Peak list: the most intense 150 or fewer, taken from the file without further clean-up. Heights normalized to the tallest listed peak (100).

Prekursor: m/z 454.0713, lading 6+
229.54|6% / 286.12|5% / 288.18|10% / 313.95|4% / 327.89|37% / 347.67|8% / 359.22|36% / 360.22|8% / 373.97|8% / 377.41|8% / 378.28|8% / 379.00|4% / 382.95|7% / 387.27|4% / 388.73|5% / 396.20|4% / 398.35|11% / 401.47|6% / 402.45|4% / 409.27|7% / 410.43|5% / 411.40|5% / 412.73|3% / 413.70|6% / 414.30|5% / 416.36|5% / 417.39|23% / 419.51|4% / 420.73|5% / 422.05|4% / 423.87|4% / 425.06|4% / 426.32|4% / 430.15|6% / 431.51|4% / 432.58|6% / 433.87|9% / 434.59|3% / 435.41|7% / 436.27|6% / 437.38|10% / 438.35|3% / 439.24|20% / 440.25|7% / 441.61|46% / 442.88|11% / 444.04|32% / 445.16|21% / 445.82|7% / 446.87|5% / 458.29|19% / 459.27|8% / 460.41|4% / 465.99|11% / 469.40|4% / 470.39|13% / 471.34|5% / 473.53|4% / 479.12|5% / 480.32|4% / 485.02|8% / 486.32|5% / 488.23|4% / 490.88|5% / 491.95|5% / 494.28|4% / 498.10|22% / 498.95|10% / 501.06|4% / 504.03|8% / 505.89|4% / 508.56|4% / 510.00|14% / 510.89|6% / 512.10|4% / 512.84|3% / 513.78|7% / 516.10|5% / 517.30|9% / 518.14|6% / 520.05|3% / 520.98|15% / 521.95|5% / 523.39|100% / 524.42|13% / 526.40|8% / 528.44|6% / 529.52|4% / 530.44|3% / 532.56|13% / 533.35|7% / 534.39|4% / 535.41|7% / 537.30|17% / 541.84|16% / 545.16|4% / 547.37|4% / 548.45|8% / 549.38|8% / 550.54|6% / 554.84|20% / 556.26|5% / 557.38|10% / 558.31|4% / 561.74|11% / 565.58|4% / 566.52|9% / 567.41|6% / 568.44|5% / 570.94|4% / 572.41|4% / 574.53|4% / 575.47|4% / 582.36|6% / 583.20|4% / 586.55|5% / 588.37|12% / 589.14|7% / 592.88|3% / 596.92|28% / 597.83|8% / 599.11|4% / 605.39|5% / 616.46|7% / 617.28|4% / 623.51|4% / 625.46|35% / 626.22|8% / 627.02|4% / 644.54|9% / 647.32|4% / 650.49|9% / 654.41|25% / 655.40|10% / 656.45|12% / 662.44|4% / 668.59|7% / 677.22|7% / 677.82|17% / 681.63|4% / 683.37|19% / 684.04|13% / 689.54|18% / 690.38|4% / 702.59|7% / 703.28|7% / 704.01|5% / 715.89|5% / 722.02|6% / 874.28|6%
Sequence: KTFSHELSDFGLESTTGEVPVVAIR (0.99)
Molecular formula: C121H191N31O40
Error: -0.9 ppm
Intensity explained: 25%
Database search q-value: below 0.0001
Peak annotations: y2 = 288.18; y6++ = 327.89; y3 = 359.22; y4 = 458.29; y4 iso1 = 459.27; b8++ = 465.99; y9++ = 470.39; b9++ = 523.39; y5 = 557.38; y5 iso1 = 558.31; b10++ = 596.92; b11++ = 625.46; y6 = 654.41; y6 iso1 = 655.40

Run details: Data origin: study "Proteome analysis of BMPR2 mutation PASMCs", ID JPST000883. The sample derives from Mus musculus. Enzyme: trypsin. Spectra from Orbitrap Fusion ETD. Low-resolution MS/MS; allow 0.5 m/z on fragment masses.